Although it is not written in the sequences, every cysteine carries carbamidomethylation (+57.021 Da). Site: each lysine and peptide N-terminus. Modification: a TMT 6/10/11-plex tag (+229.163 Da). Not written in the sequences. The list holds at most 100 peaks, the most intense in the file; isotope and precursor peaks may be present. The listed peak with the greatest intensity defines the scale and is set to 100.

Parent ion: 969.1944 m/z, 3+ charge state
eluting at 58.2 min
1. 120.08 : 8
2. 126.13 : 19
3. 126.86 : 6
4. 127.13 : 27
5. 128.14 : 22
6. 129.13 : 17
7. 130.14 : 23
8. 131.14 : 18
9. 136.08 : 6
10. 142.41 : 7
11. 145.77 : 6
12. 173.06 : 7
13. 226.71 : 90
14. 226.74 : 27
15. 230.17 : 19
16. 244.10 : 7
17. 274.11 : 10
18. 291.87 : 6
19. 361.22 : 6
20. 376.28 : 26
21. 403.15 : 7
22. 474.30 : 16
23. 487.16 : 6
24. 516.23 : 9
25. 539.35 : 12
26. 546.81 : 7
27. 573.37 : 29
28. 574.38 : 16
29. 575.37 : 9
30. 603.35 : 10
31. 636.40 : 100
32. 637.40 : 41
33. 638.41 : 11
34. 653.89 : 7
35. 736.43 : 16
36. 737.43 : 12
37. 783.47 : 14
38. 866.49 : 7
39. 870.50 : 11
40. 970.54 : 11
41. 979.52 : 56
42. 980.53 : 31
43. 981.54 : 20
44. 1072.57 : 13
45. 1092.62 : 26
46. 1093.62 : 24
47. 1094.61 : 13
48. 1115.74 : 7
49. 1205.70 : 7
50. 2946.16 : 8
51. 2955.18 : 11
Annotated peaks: 376.28 = y_1 +K | 539.35 = y_2 +Y | 636.40 = y_3 +P | 783.47 = y_4 +F | 870.50 = y_5 +S | 1072.57 = y_7 +SD | 474.30 = b_2 +ML | 573.37 = b_3 +V | 736.43 = b_4 +Y | 979.52 = b_6 +QD | 1092.62 = b_7 +L | 1205.70 = b_8 +L | 173.06 = internal-GD | 244.10 = internal-QD | 274.11 = internal-TGD | 403.15 = internal-TGDE | 120.08 = F immonium | 136.08 = Y immonium | 230.17 = whole tag | 126.13 = reporter | 127.13 = reporter | 128.14 = reporter | 129.13 = reporter | 130.14 = reporter | 131.14 = reporter | 574.38 = b_3 M+1 | 637.40 = y_3 M+1 | 638.41 = y_3 M+2 | 737.43 = b_4 M+1 | 980.53 = b_6 M+1 | 981.54 = b_6 M+2 | 1093.62 = b_7 M+1 | 1094.61 = b_7 M+2
Peptide: MLVYQDLLTGDELLSDSFPYK, probability 0.95 / MLVYQDILTGDELLSDSFPYK, probability 0.05
The I/L forms fit the peaks equally well.
Theoretical neutral mass: 2904.5236 Da
Matched intensity: 74%
Cleavages seen: 12 of 20
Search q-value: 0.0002
Order not shown by the fragments: M1-L2, Q5-D6, T9-L14, S15-D16

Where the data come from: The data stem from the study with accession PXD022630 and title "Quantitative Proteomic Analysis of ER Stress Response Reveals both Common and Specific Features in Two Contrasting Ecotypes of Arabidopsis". Organism: Arabidopsis thaliana. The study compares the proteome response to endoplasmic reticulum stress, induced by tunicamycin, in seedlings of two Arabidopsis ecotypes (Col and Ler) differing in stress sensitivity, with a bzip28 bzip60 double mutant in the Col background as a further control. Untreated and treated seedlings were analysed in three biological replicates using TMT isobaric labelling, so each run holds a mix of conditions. Sample details: material: whole seedlings. Digestion enzyme: trypsin. Tandem mass spectra were obtained on Q Exactive by means of HCD fragmentation.